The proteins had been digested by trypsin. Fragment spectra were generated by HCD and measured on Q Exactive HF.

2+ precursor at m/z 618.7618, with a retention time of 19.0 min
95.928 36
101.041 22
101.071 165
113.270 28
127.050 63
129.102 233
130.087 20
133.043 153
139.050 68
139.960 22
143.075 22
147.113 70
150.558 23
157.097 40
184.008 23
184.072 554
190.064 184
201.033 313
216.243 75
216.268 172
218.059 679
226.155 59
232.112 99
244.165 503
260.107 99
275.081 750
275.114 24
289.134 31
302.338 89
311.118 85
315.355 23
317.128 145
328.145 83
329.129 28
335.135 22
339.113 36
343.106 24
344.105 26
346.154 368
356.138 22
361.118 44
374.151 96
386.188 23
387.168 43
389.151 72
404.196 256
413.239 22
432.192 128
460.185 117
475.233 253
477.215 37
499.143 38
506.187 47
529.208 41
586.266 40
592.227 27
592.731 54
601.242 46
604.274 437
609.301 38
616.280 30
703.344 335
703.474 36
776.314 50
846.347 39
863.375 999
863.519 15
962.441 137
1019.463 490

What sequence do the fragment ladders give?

The precursor at m/z 618.7618 with charge 2+ has a neutral mass of 1235.509 Da.

y series, C-terminal end first, starting from the mass of water plus a proton (19.018):
y1 147.113: +128.095 = K
y2 244.165: +97.052 = P
y3 404.196: +160.031 = C(+57.02)
y4 475.233: +71.037 = A
y5 604.274: +129.041 = E
y6 703.344: +99.070 = V
y7 863.375: +160.031 = C(+57.02)
y8 962.441: +99.066 = V
y9 1019.463: +57.022 = G
Difference between MH+ and the last y ion: 217.05 = a gap that may be C(+57.02) + G (this step gives no order)

With a proton (1.007) as the starting point, the b ladder from the N-terminus reads:
b2 218.059: +217.052 = a gap that may be C(+57.02) + G (this step gives no order)
b3 275.081: +57.022 = G
b4 374.151: +99.070 = V

Combined: [gap 217.052]GVC(cam)VEAC(cam)PK. These steps give only the mass of each gap.

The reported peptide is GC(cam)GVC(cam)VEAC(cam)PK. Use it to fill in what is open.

217.052 = GC(cam) (calculated 217.052)
Peptide mass: 1235.510 Da (calculated).

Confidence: 99%
Peak assignments:
* 129.102 = y1-18
* 130.087 = y1-17
* 133.043 = imm C(cam)
* 147.113 = y1
* 157.097 = GV internal
* 190.064 = a2
* 218.059 = b2
* 226.155 = y2-18
* 232.112 = VC(cam)-28 internal
* 244.165 = y2
* 260.107 = VC(cam) internal
* 275.081 = b3
* 317.128 = C(cam)GV internal
* 329.129 = AC(cam)P internal
* 343.106 = EAC(cam)-18 internal
* 346.154 = a4
* 356.138 = b4-18
* 361.118 = EAC(cam) internal
* 374.151 = b4
* 386.188 = y3-18
* 387.168 = y3-17
* 389.151 = C(cam)VE internal
* 404.196 = y3
* 432.192 = y7^2
* 460.185 = C(cam)VEA internal
* 475.233 = y4
* 586.266 = y5-18
* 604.274 = y5
* 703.344 = y6
* 846.347 = y7-17
* 863.375 = y7
* 962.441 = y8
* 1019.463 = y9